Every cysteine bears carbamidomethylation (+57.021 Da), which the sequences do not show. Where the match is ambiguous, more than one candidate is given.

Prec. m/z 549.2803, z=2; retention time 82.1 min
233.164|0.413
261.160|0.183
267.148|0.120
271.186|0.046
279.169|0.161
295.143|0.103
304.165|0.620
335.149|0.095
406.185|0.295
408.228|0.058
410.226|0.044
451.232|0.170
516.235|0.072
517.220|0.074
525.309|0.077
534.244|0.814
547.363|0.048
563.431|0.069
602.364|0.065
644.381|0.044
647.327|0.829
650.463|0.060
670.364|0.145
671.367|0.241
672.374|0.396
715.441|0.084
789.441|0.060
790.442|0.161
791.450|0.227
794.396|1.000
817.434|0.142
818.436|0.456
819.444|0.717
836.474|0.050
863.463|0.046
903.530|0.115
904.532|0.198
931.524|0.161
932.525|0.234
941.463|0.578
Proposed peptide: (carb)-LFFIQACR - 0.99
Elemental formula: C50H76N14O12S
Taxon: Homo sapiens
Measured neutral mass: 1096.546 Da
Stretches of unproven order: C7-R8
Fragment assignments: 233.16 [internal-FI-CO], 261.16 [internal-FI], 267.15 [internal-FF-CO], 295.14 [internal-FF], 304.17 [b2], 335.15 [y2], 406.19 [y3], 408.23 [internal-FFI], 451.23 [b3], 516.24 [y4-H2O], 517.22 [y4-NH3], 534.24 [y4], 647.33 [y5], 794.40 [y6], 941.46 [y7]

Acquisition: Organism(s): Homo sapiens. Recorded for this sample: strain: BT-474; material: cultured breast cancer cells; extract: full proteome, hydrophilic strong anion exchange fractionation; fraction: 3. The peptides come from proteins digested with trypsin. How were the ions fragmented? By HCD.